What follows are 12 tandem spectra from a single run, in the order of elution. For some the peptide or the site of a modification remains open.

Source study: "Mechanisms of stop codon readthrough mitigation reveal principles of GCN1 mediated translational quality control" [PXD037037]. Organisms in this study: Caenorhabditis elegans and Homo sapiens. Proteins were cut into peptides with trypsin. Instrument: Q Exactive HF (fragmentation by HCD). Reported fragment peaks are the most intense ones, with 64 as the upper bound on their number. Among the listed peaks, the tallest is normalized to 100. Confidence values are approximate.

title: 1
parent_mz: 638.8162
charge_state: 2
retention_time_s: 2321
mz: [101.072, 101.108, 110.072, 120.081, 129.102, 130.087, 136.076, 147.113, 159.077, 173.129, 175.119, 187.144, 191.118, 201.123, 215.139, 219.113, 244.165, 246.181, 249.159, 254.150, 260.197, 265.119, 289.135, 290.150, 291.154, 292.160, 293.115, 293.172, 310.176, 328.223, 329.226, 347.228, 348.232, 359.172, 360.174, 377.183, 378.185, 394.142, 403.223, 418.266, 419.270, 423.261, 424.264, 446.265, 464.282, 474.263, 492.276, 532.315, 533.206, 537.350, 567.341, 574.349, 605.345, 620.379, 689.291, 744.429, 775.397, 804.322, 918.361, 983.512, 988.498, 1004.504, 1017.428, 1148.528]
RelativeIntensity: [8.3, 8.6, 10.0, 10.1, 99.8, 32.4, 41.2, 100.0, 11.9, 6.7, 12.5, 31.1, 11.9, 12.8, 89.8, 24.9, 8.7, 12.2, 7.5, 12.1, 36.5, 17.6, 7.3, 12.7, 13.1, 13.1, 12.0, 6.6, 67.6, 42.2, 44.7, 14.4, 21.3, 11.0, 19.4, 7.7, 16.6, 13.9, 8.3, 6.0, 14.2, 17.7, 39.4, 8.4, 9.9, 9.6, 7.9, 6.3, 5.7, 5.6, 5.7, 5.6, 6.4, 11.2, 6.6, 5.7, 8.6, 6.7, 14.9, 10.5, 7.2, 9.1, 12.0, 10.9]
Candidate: KC(cam)EDGVDNVIK
Assignment confidence: high, 99%
Fragment matches: 101.108 is a1, 129.102 is y1-18, 130.087 is y1-17, 147.113 is y1, 260.197 is y2, 289.135 is b2, 533.206 is b4, 689.291 is b6, 744.429 is y7, 804.322 is b7, 918.361 is b8, 988.498 is y9, 1017.428 is b9, 1148.528 is y10

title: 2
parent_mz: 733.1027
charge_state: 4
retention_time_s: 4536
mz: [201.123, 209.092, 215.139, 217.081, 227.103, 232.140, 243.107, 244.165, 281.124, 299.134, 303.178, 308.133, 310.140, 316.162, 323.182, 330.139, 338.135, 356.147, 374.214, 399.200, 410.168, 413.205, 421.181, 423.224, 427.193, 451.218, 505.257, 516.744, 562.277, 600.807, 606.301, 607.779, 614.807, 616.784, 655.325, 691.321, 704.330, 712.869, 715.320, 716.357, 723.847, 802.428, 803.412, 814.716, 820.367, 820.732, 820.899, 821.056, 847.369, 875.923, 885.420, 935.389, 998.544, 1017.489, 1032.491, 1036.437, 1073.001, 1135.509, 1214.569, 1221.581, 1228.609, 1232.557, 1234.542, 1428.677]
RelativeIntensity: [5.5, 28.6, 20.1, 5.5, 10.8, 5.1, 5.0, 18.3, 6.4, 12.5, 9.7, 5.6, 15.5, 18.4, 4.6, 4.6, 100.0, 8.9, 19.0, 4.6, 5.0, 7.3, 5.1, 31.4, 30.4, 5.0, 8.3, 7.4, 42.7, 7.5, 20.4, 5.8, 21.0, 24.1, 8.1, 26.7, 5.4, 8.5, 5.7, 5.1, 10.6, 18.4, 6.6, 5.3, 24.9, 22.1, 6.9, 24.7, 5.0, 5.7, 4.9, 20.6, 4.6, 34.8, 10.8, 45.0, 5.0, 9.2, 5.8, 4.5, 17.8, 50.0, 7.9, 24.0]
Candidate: EPEIPSNQPGEHGKPVPVTDEEGMAAGR via the M+1 peak
Assignment confidence: high, 98%
Fragment matches: 201.123 is int(VT), 209.092 is b2-18, 217.081 is int(TD), 227.103 is b2, 232.140 is y2, 243.107 is int(NQ), 281.124 is int(PSN-18), 299.134 is int(PSN), 303.178 is y3, 323.182 is int(HGK), 330.139 is int(SNQ), 338.135 is b3-18, 356.147 is b3, 374.214 is y4, 413.205 is int(PVTD), 421.181 is int(PGEH), 427.193 is int(PSNQ), 451.218 is b4-18, 505.257 is y5, 562.277 is y6, 606.301 is int(PGEHGK), 607.779 is y12-18^2+, 616.784 is y12^2+, 691.321 is y7, 820.367 is y8, 820.732 is y24^3+, 875.923 is y17^2+, 935.389 is y9, 1017.489 is y20^2+, 1036.437 is y10, 1073.001 is y21-17^2+, 1135.509 is y11, 1221.581 is y24-18^2+, 1232.557 is y12, 1428.677 is y14

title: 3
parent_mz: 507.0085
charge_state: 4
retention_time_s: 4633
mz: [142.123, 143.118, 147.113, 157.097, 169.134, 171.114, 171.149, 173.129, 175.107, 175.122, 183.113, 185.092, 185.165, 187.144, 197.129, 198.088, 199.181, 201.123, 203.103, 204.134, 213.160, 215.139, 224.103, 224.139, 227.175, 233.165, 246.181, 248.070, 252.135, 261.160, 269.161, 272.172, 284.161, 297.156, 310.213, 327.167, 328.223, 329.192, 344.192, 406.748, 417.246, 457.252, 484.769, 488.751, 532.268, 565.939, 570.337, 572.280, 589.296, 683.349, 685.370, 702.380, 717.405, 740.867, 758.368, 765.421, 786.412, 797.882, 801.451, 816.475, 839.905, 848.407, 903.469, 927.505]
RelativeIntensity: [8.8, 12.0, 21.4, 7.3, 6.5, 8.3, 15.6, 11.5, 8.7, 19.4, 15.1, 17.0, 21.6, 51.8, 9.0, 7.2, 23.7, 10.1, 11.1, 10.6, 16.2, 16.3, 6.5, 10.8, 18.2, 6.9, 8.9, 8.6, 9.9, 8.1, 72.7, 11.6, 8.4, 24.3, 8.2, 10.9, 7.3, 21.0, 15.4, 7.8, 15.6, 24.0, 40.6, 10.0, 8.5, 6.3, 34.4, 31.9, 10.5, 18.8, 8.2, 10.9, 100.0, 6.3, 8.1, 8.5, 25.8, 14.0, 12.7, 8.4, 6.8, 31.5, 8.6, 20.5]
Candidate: LTITNDHNRLSPEDIER via the M+2 peak
Assignment confidence: low, 55%
Not ruled out: LTITN(deam)DHNRLSPEDIER via the M+1 peak (very low, 35%)
Either deamidation, or the instrument picked a heavier isotope.
Fragment matches, assuming the first: 175.122 is y1, 187.144 is a2, 197.129 is b2-18, 215.139 is b2, 310.213 is b3-18, 328.223 is b3, 417.246 is y3, 532.268 is y4, 565.939 is y14^3+, 683.349 is y11^2+, 740.867 is y12^2+, 758.368 is y6, 797.882 is y13^2+, 848.407 is y14^2+

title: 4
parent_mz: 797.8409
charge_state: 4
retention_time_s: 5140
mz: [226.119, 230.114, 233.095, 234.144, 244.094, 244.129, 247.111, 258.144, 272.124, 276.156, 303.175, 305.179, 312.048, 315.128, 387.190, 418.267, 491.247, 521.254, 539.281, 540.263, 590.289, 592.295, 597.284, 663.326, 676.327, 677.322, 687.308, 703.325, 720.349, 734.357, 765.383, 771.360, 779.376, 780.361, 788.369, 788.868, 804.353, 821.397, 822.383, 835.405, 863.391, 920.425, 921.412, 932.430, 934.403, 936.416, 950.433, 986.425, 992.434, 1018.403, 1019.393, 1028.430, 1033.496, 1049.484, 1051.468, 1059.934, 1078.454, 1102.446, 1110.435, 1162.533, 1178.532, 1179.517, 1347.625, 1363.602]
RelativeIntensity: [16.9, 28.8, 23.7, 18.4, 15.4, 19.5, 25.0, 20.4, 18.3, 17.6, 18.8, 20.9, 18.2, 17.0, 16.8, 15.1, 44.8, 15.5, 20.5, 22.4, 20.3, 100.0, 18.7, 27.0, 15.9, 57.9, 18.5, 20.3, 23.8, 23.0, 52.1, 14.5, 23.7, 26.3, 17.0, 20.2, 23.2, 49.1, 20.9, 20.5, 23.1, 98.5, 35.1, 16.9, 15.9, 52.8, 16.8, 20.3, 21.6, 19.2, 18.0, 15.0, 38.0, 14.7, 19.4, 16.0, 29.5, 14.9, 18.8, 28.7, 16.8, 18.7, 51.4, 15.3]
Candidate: MTVAHM(ox)WYDETIHEC(cam)DTTETQTSQEK via the M+1 peak
Assignment confidence: medium, 70%
Not ruled out: MTVAHMW(ox)YDETIHEC(cam)DTTETQTSQEK via the M+1 peak (very low, 10%)
Same sequence; the site is what is uncertain.
Fragment matches, assuming the first: 233.095 is b2, 258.144 is y2-18, 276.156 is y2, 387.190 is y3-17, 491.247 is y4, 540.263 is b5, 592.295 is y5, 687.308 is b6, 703.325 is y6-17, 720.349 is y6, 821.397 is y7, 932.430 is y8-18, 950.433 is y8, 1018.403 is b16^2+, 1033.496 is y9-18, 1059.934 is b17-18^2+, 1110.435 is b18-18^2+

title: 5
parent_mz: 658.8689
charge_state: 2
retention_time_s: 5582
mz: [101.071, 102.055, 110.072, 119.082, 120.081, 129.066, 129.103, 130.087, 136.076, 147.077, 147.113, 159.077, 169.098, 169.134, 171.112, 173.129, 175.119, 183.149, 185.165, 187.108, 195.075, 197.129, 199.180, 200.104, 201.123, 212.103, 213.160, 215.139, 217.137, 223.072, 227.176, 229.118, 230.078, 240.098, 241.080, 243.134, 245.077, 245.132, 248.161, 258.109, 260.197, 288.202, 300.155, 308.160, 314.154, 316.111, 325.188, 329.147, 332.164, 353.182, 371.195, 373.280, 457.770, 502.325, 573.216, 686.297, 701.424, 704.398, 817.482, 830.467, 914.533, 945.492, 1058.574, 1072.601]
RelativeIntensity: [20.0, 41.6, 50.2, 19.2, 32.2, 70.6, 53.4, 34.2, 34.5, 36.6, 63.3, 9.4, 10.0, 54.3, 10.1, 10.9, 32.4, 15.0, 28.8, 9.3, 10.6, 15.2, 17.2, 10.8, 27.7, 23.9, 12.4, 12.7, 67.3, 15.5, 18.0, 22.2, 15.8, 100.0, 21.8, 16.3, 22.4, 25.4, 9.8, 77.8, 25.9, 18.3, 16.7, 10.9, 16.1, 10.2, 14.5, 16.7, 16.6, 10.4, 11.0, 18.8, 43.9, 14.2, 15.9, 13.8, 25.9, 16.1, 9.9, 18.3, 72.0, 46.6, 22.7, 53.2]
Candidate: IMSAPLTK(cm)ELR
Assignment confidence: medium, 70%
Fragment matches: 102.055 is imm. E, 175.119 is y1, 217.137 is a2, 245.132 is b2, 288.202 is y2, 314.154 is b3-18, 332.164 is b3, 457.770 is y7^2+, 704.398 is y5, 817.482 is y6, 914.533 is y7, 1072.601 is y9

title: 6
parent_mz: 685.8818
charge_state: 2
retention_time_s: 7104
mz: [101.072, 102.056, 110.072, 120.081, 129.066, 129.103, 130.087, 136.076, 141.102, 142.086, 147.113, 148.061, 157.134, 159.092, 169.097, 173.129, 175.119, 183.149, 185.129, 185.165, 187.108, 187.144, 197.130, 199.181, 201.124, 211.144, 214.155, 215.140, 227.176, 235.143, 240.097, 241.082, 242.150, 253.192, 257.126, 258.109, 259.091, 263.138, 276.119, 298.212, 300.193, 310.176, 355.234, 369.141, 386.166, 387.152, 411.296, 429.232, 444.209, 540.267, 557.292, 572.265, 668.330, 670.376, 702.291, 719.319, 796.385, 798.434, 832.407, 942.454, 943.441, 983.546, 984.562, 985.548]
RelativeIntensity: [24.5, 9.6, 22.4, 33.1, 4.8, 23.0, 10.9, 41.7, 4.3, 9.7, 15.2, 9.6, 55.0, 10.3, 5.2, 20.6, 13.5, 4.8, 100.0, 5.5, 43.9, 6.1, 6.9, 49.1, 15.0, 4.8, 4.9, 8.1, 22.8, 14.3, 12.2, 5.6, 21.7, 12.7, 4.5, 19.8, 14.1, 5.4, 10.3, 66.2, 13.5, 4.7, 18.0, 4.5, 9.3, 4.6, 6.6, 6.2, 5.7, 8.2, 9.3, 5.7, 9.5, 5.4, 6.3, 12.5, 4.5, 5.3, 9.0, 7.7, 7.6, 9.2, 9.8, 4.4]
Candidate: ALLLQLK(cm)EQQE
Assignment confidence: medium, 75%
Fragment matches: 101.072 is imm. Q, 102.056 is imm. E, 148.061 is y1, 157.134 is a2, 185.129 is b2, 258.109 is y2-18, 259.091 is y2-17, 276.119 is y2, 298.212 is b3, 355.234 is int(LLQ), 386.166 is y3-18, 387.152 is y3-17, 411.296 is b4, 429.232 is int(LK(cm)E), 444.209 is int(K(cm)EQ), 557.292 is int(QLK(cm)E), 572.265 is int(K(cm)EQQ), 702.291 is y5-17, 719.319 is y5, 832.407 is y6, 942.454 is y7-18, 943.441 is y7-17

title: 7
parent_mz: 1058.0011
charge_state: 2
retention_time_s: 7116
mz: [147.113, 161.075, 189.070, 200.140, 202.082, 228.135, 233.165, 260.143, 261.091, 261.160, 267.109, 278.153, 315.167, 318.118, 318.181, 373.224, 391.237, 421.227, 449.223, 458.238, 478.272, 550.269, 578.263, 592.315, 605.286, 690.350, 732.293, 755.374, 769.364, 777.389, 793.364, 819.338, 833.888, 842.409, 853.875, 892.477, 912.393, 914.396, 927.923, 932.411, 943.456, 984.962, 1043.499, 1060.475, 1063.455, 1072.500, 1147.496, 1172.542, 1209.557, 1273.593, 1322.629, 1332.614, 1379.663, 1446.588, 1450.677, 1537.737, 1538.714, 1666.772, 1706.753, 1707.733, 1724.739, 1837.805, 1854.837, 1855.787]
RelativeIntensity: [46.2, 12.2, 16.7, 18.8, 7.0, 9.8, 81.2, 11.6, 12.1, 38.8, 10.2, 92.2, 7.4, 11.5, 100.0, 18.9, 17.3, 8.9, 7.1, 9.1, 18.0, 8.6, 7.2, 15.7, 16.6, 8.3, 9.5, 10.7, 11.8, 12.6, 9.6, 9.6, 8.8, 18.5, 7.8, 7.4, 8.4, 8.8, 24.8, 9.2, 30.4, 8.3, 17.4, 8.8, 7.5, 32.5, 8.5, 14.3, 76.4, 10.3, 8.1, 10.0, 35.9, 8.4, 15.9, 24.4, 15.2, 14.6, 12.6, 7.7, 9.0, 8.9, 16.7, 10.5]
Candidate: FLGMESAGIHETSYNSIMK
Assignment confidence: high, 99%
Fragment matches: 147.113 is y1, 161.075 is int(GM-28), 189.070 is int(GM), 202.082 is int(NS), 233.165 is a2, 260.143 is y2-18, 261.091 is int(ME), 261.160 is b2, 267.109 is int(HE), 278.153 is y2, 315.167 is int(NSI), 318.181 is b3, 391.237 is y3, 421.227 is a4, 449.223 is b4, 478.272 is y4, 550.269 is a5, 578.263 is b5, 592.315 is y5, 605.286 is y10^2+, 755.374 is y6, 769.364 is y14^2+, 793.364 is b8, 833.888 is y15^2+, 842.409 is y7, 853.875 is b16-18^2+, 927.923 is y17^2+, 943.456 is y8, 1043.499 is b10, 1072.500 is y9, 1172.542 is b11, 1209.557 is y10, 1273.593 is b12, 1322.629 is y11, 1379.663 is y12, 1537.737 is y14, 1666.772 is y15, 1706.753 is b16-18, 1707.733 is b16-17, 1724.739 is b16, 1837.805 is y17-17, 1854.837 is y17

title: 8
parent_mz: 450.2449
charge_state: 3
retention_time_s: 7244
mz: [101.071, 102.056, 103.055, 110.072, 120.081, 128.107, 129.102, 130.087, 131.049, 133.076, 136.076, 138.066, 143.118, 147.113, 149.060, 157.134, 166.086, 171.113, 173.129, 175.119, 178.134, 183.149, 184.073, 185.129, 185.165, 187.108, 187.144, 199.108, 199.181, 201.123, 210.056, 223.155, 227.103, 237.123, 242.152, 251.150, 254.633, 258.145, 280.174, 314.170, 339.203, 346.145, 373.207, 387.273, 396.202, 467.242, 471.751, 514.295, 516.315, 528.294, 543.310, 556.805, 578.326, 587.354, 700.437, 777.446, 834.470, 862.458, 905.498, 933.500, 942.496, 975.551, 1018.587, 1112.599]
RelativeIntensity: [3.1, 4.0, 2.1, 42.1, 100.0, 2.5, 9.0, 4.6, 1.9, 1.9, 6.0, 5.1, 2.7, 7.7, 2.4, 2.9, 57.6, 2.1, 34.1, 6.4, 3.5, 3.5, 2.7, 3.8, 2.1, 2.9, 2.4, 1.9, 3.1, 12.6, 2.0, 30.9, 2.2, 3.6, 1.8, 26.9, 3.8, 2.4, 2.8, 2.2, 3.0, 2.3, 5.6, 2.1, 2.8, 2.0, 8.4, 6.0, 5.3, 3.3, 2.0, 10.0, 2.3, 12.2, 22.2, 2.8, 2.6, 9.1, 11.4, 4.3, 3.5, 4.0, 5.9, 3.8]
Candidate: HLYFRPAGIGAF
Assignment confidence: medium, 70%
Fragment matches: 110.072 is imm. H, 120.081 is imm. F, 136.076 is imm. Y, 143.118 is int(GI-28), 166.086 is y1, 171.113 is int(GI), 223.155 is a2, 237.123 is y2, 242.152 is int(AGI), 251.150 is b2, 339.203 is int(PAGI), 396.202 is b3-18, 467.242 is int(YFR), 471.751 is b8^2+, 528.294 is b9^2+, 556.805 is b10^2+, 942.496 is b8, 1112.599 is b10

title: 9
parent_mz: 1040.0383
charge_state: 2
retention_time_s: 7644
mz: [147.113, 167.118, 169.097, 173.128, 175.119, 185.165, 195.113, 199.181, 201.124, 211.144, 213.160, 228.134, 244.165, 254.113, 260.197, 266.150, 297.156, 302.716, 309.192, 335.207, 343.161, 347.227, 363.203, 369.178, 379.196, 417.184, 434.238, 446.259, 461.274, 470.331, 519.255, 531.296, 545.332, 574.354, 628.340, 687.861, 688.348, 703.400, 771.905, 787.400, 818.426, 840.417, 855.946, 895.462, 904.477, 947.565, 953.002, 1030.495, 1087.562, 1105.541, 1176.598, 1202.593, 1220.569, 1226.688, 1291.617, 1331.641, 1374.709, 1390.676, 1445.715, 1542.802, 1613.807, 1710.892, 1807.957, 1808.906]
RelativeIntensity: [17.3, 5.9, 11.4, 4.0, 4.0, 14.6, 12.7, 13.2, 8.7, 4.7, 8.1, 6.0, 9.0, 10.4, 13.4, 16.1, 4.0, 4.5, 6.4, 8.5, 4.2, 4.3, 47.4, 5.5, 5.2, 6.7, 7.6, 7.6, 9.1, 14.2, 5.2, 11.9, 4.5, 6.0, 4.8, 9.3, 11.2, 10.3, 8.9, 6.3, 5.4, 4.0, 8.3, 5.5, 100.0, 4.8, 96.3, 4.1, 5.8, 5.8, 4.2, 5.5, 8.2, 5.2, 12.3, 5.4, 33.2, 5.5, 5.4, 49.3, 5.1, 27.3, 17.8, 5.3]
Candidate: SSPPPAPAPTSSAIDELNSLK
Assignment confidence: high, 99%
Fragment matches: 147.113 is y1, 167.118 is int(PP-28), 169.097 is int(PA), 173.128 is int(SL-28), 195.113 is int(PP), 201.124 is int(SL), 228.134 is int(LN), 254.113 is b3-18, 260.197 is y2, 266.150 is int(PPA), 347.227 is y3, 363.203 is int(PPPA), 369.178 is b4, 379.196 is int(SPPP), 434.238 is int(PPAPA), 461.274 is y4, 519.255 is b6-18, 531.296 is int(PPPAPA), 574.354 is y5, 687.861 is y13^2+, 703.400 is y6, 771.905 is y15^2+, 818.426 is y7, 855.946 is y17^2+, 895.462 is y18-18^2+, 904.477 is y18^2+, 953.002 is y19^2+, 1374.709 is y13, 1542.802 is y15, 1710.892 is y17, 1807.957 is y18

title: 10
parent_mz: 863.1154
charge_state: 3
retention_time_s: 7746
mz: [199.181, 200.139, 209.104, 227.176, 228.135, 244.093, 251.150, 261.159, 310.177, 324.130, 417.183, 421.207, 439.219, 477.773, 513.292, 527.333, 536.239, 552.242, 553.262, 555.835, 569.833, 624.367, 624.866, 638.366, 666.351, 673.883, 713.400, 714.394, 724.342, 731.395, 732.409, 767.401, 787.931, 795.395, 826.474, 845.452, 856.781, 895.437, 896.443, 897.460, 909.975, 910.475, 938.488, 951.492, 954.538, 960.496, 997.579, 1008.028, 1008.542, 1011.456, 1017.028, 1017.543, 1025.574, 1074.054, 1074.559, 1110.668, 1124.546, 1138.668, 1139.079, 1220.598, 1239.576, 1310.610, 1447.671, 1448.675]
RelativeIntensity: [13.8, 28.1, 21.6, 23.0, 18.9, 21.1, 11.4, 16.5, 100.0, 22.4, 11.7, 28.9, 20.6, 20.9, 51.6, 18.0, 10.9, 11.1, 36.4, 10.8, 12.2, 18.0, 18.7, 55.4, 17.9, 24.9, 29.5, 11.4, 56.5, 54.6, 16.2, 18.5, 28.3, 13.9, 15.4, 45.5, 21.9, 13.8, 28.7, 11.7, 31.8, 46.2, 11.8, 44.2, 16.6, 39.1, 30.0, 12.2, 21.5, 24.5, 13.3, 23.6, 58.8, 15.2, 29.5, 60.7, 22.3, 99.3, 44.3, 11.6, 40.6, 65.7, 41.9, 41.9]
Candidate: RKLEGEIQAIHADLDETLNEYK via the M+2 peak
Assignment confidence: high, 99%
Fragment matches: 200.139 is int(LN-28), 209.104 is int(HA), 228.135 is int(LN), 244.093 is int(NE), 251.150 is int(IH), 310.177 is y2, 324.130 is int(HAD), 421.207 is y3-18, 439.219 is y3, 477.773 is b8^2+, 513.292 is b9^2+, 527.333 is b4, 536.239 is y4-17, 553.262 is y4, 569.833 is b10^2+, 638.366 is b11^2+, 666.351 is y5, 673.883 is b12^2+, 713.400 is b6, 724.342 is y12^2+, 731.395 is b13^2+, 767.401 is y6, 787.931 is b14^2+, 826.474 is b7, 845.452 is b15^2+, 856.781 is prec-17^3+, 896.443 is y7, 909.975 is b16^2+, 910.475 is b16^2+ iso1, 951.492 is b17-18^2+, 954.538 is b8, 960.496 is b17^2+, 997.579 is a9, 1008.028 is b18-18^2+, 1008.542 is b9-17, 1011.456 is y8, 1017.028 is b18^2+, 1025.574 is b9, 1074.054 is b19^2+, 1074.559 is b19^2+ iso1, 1110.668 is a10, 1124.546 is y9, 1138.668 is b10, 1239.576 is y10, 1310.610 is y11, 1447.671 is y12, 1448.675 is y12 iso1

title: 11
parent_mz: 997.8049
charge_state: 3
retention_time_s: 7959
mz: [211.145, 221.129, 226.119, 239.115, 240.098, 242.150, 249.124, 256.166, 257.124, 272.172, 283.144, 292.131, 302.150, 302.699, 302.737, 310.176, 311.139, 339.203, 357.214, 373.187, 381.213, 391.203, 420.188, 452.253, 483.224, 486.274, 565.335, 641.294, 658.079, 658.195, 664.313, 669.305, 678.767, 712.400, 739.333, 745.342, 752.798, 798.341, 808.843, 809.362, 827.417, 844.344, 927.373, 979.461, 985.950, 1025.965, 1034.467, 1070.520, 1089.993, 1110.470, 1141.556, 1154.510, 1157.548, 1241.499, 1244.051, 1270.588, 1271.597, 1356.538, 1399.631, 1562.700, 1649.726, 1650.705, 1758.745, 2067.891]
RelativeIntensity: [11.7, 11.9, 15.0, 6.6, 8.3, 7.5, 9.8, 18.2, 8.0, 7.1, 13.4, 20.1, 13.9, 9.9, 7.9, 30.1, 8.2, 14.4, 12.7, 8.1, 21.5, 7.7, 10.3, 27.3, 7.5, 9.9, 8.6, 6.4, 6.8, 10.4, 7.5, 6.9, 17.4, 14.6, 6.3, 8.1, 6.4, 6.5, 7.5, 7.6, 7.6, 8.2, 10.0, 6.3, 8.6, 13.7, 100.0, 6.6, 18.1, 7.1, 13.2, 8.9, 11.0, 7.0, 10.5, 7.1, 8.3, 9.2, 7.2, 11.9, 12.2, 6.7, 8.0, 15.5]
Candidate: LAATFYQQPPSHSYEEANEDFLAAYK via the M+1 peak
Assignment confidence: high, 99%
Fragment matches: 221.129 is int(TF-28), 226.119 is int(QP), 249.124 is int(TF), 256.166 is b3, 257.124 is int(QQ), 283.144 is int(FY-28), 292.131 is int(YQ), 310.176 is y2, 311.139 is int(FY), 339.203 is b4-18, 357.214 is b4, 381.213 is y3, 420.188 is int(YQQ), 452.253 is y4, 483.224 is int(ATFY), 486.274 is b5-18, 565.335 is y5, 712.400 is y6, 827.417 is y7, 985.950 is y17^2+, 1025.965 is y18-17^2+, 1034.467 is y18^2+, 1070.520 is y9, 1089.993 is y19-17^2+, 1141.556 is y10, 1244.051 is y21^2+, 1270.588 is y11, 1271.597 is y11 iso1, 1399.631 is y12, 1562.700 is y13, 1649.726 is y14, 2067.891 is y18

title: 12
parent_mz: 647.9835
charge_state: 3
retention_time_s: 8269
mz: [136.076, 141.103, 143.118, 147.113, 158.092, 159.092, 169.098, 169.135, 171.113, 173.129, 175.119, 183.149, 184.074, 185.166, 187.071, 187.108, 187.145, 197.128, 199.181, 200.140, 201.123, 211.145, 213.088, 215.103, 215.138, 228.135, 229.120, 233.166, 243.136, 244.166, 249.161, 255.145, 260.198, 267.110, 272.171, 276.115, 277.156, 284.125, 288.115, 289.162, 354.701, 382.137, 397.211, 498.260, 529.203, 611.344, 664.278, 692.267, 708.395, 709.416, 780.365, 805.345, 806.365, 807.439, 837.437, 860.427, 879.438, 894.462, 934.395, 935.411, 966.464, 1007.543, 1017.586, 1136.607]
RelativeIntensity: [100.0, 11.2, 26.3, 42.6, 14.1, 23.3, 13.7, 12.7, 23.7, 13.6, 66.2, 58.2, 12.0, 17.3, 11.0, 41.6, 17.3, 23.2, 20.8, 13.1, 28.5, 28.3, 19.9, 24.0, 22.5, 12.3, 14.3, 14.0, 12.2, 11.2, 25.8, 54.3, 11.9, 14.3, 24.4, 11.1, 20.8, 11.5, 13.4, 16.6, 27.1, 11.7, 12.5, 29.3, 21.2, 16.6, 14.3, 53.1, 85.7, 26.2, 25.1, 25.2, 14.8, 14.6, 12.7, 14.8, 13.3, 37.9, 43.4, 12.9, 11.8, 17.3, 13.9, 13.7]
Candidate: HEDFYIELGEPIWHR via the M+1 peak
Assignment confidence: high, 99%
Fragment matches: 136.076 is imm. Y, 143.118 is int(LG-28), 158.092 is y1-17, 159.092 is imm. W, 171.113 is int(LG), 175.119 is y1, 183.149 is int(PI-28), 187.071 is int(GE), 211.145 is int(PI), 215.138 is int(IE-28), 243.136 is int(IE), 249.161 is int(YI-28), 267.110 is b2, 277.156 is int(YI), 284.125 is int(GEP), 354.701 is y5^2+, 382.137 is b3, 397.211 is int(LGEP), 498.260 is y3, 529.203 is b4, 611.344 is y4, 664.278 is a5, 692.267 is b5, 708.395 is y5, 805.345 is b6, 837.437 is y6, 894.462 is y7, 934.395 is b7, 1007.543 is y8